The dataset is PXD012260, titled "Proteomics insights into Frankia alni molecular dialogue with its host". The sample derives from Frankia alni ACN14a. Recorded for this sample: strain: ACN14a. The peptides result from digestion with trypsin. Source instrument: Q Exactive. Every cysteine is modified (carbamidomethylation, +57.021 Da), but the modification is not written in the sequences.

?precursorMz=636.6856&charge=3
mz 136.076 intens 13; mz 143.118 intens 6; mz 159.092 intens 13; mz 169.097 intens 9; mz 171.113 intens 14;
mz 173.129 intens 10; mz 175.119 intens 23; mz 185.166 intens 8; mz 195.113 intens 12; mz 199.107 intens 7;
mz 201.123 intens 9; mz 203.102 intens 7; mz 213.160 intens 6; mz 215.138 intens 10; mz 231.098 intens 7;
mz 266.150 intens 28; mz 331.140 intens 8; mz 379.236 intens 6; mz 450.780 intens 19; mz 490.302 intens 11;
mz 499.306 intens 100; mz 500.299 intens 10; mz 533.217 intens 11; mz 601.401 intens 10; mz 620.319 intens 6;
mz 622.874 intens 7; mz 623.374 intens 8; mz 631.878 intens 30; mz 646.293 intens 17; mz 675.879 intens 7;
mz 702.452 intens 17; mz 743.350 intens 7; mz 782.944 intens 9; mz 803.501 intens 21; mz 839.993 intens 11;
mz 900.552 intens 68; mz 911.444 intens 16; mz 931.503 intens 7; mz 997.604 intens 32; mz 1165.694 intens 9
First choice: LSGWMAPPAPPTTTVLLR 0.99
Mods: none | Share of listed intensity explained: 81% | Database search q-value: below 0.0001 | Precursor neutral mass: 1907.035 Da
Peak assignments: 499.306 [y9++] | 900.552 [y8] | 997.604 [y9] | 631.878 [y12++] | 266.150 [int APP] | 175.119 [y1] | 803.501 [y7] | 450.780 [y8++] | 702.452 [y6] | 911.444 [b9] | 171.113 [int PT-CO] | 159.092 [imm. W] | 195.113 [int PP] | 490.302 [y9-H2O++] | 173.129 [a2] | 601.401 [y5] | 201.123 [b2] | 1165.694 [y11] | 169.097 [int AP] | 331.140 [int SGW] | 623.374 [y12-H2O++ isotope] | 185.166 [int VL-CO] | 743.350 [b7] | 622.874 [y12-H2O++] | 199.107 [int PT] | 203.102 [int TT] | 213.160 [int VL]